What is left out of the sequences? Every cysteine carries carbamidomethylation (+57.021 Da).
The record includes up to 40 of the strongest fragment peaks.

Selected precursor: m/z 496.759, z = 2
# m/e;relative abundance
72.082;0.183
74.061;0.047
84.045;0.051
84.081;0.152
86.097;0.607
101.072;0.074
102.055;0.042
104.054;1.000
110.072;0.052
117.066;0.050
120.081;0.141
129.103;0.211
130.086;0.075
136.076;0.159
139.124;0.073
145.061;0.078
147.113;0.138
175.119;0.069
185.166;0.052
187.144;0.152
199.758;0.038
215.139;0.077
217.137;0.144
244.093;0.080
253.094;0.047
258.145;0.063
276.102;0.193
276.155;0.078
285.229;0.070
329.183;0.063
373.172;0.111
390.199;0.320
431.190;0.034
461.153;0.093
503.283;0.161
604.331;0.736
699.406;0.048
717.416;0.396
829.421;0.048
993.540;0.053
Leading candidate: SGMITINEK
Confidence: 0.99
Elemental formula: C41H73N11O15S | Monoisotopic mass: 991.5008 Da | Share of listed intensity explained: 79% | Order not fixed by the main ion series: S1-G2
Interpreted peaks:
* 104.054 = imm. M
* 604.331 = y5
* 86.097 = imm. L/I
* 717.416 = y6
* 390.199 = y3
* 129.103 = y1-H2O
* 276.102 = b3
* 503.283 = y4
* 84.081 = imm. K-NH3
* 187.144 = IT-CO internal
* 147.113 = y1
* 373.172 = y3-NH3
* 244.093 = NE internal
* 145.061 = b2
* 276.155 = y2
* 215.139 = IT internal
* 130.086 = y1-NH3
* 329.183 = TIN internal
* 258.145 = y2-H2O
* 84.045 = imm. E-H2O
* 117.066 = a2
* 699.406 = y6-H2O
* 74.061 = imm. T
* 102.055 = imm. E

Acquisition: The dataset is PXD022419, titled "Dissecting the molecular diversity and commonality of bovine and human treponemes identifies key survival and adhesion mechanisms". Conditions of this sample: organism: Treponema phagedenis; material: cell pellet. Enzyme used for proteolysis: trypsin. Tandem mass spectra were obtained on Q Exactive.